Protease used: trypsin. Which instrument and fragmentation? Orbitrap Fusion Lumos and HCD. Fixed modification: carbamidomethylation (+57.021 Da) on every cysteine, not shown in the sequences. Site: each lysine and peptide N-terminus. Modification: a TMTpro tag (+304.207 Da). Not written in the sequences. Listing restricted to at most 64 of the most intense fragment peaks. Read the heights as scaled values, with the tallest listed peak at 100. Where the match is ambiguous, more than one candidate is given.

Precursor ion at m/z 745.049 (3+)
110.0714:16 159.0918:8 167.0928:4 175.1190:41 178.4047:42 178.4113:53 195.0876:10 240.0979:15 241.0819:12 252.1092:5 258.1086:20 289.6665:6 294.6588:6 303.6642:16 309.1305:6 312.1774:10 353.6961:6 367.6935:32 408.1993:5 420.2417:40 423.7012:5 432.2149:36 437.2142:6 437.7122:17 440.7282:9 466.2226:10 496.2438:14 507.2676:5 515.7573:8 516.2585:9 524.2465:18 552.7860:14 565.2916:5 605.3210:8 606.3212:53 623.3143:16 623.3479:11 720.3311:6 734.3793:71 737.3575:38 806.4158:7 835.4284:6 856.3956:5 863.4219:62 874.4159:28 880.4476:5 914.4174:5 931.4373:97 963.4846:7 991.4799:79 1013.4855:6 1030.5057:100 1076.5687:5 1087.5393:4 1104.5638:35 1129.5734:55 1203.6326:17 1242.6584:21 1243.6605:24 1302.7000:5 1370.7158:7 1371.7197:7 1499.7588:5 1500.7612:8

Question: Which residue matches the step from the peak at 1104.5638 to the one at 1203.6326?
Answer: Delta = 99.0688; match: valine (V) (residue mass 99.0684).

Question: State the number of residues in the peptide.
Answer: The peptide has 16 residues.

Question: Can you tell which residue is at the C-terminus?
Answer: R, arginine.

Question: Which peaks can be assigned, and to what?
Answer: {"y1": 175.1190, "y3": 437.2142, "y4": 524.2465, "y5": 623.3143, "y6": 737.3575, "y7": 874.4159, "y7(2+)": 437.7122, "y8": 931.4373, "y8(2+)": 466.2226, "y9": 1030.5057, "y9(2+)": 515.7573, "y10": 1129.5734, "y10(2+)": 565.2916, "y11": 1242.6584, "y12": 1370.7158, "y13": 1499.7588, "b1": 420.2417, "b2": 606.3212, "b3": 734.3793, "b4": 863.4219, "b5": 991.4799, "b6": 1104.5638, "b7": 1203.6326, "b8": 1302.7000, "y6-NH3": 720.3311, "y8-NH3": 914.4174, "y9-NH3": 1013.4855, "b6-NH3": 1087.5393, "a4": 835.4284, "a5": 963.4846, "a6": 1076.5687, "GH-CO internal": 167.0928, "GH internal": 195.0876, "QE-H2O internal": 240.0979, "HN internal": 252.1092, "QE internal": 258.1086, "GHN internal": 309.1305, "VGHN internal": 408.1993, "imm H": 110.0714, "imm W": 159.0918, "y9(2+) isotope": 516.2585, "y11 isotope": 1243.6605, "y12 isotope": 1371.7197, "y13 isotope": 1500.7612}

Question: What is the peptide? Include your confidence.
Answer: DWQEQLVVGHNVSFDR
Match probability: 0.99
Other contenders: none close

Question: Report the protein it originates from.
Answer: DNA polymerase subunit gamma-1 (POLG, P54098), residues 260 to 275.

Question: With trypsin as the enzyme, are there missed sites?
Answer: None present.

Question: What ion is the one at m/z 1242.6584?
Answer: The ion observed at m/z 1242.6584 is y11. It represents the last 11 residues (LVVGHNVSFDR), charge 1+.